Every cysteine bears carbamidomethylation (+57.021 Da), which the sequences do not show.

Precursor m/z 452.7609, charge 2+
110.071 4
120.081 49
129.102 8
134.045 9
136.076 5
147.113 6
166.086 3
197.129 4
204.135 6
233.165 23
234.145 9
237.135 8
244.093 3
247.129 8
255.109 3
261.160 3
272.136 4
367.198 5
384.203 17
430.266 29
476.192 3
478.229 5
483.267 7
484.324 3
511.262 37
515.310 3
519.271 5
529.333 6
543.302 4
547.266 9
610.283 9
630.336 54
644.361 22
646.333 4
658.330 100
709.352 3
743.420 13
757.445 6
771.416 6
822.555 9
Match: FIDVPVSK
Certainty: almost certain
Modified residues: none; Precursor error: +0.7 ppm; Intensity explained: 31%; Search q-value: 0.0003; Measured neutral mass: 903.507 Da; Stretches of unproven order: P5-V6
Fragment matches: Imm-F 120.081; y1-H2O 129.102; y1 147.113; a2 233.165; y2 234.145; b2 261.160; y4 430.266; y5 529.333; y6 644.361; y7 757.445

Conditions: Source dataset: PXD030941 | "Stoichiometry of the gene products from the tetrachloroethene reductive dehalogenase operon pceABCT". The peptides result from digestion with trypsin. These spectra were measured on Orbitrap Exploris 480.